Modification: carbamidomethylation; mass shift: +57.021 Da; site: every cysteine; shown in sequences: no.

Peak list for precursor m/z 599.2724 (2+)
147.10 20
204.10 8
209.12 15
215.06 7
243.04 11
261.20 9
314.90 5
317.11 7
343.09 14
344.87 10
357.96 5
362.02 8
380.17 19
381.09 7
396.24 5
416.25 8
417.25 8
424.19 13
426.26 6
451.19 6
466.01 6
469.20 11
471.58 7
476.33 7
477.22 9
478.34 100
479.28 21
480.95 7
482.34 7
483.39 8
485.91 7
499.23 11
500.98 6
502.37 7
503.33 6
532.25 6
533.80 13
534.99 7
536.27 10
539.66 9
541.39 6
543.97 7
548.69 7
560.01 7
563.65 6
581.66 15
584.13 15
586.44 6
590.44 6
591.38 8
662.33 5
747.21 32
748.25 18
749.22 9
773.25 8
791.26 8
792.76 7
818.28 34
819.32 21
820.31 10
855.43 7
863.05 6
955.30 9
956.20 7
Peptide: LEHAYCYGGK
Estimated confidence: 0.99
Modified residues: only the fixed ones
Chemical formula: C53H76N14O16S
Precursor error: +1.5 ppm
Backbone bonds with an ion: 8 of 9
Observed mass: 1196.530 Da
Order not fixed by the main ion series: L1-E2
Ions assigned:
147.10 20 y1
204.10 8 y2
209.12 15 unassigned
215.06 7 a2
243.04 11 b2
261.20 9 y3
314.90 5 unassigned
317.11 7 unassigned
343.09 14 unassigned
344.87 10 unassigned
357.96 5 unassigned
362.02 8 unassigned
380.17 19 b3
381.09 7 b3 M+1
396.24 5 unassigned
416.25 8 unassigned
417.25 8 unassigned
424.19 13 y4
426.26 6 unassigned
451.19 6 b4
466.01 6 unassigned
469.20 11 unassigned
471.58 7 unassigned
476.33 7 unassigned
477.22 9 unassigned
478.34 100 y8^2
479.28 21 unassigned
480.95 7 unassigned
482.34 7 unassigned
483.39 8 unassigned
485.91 7 unassigned
499.23 11 unassigned
500.98 6 unassigned
502.37 7 unassigned
503.33 6 unassigned
532.25 6 unassigned
533.80 13 y9-H2O^2
534.99 7 unassigned
536.27 10 unassigned
539.66 9 unassigned
541.39 6 unassigned
543.97 7 unassigned
548.69 7 unassigned
560.01 7 unassigned
563.65 6 unassigned
581.66 15 unassigned
584.13 15 y5
586.44 6 unassigned
590.44 6 unassigned
591.38 8 unassigned
662.33 5 unassigned
747.21 32 y6
748.25 18 y6 M+1
749.22 9 unassigned
773.25 8 unassigned
791.26 8 unassigned
792.76 7 unassigned
818.28 34 y7
819.32 21 y7 M+1
820.31 10 unassigned
855.43 7 unassigned
863.05 6 unassigned
955.30 9 y8
956.20 7 y8 M+1

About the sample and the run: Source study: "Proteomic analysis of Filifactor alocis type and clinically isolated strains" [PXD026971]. The analysed material came from Filifactor alocis. The digesting enzyme was trypsin. Spectra were acquired by HCD fragmentation; the instrument was Orbitrap Fusion. Expect fragment mass errors of up to 0.5 m/z.